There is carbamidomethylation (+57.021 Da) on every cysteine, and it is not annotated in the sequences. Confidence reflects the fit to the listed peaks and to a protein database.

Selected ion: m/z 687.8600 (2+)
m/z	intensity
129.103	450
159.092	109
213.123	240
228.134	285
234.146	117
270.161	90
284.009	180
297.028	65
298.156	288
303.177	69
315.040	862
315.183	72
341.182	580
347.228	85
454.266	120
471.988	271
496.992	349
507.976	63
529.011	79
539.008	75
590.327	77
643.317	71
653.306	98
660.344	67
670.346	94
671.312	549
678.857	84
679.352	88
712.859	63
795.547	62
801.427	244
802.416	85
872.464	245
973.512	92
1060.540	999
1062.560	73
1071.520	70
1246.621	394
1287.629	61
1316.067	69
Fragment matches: 303.177 (y3), 590.327 (y6), 801.427 (y8), 872.464 (y9), 973.512 (y10), 1060.540 (y11), 1246.621 (y12), 315.183 (b2), 670.346 (y7-17), 298.156 (b2-17), 671.312 (b6-17), 678.857 (precursor-18^2+), 679.352 (precursor-17^2+), 228.134 (int. VAG), 159.092 (W immonium)
Candidate: KWSTANPSTVAGR
How sure: 0.99
Modified residues: none | Calculated monoisotopic mass: 1373.7052 Da | Precursor mass error: +0.2 ppm | Explained intensity: 46% | Bond coverage: 7 of 12 | Source protein: CLIP-associating protein 2 (CLASP2, O75122)

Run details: Derived from Homo sapiens. The peptide ions were fragmented by HCD.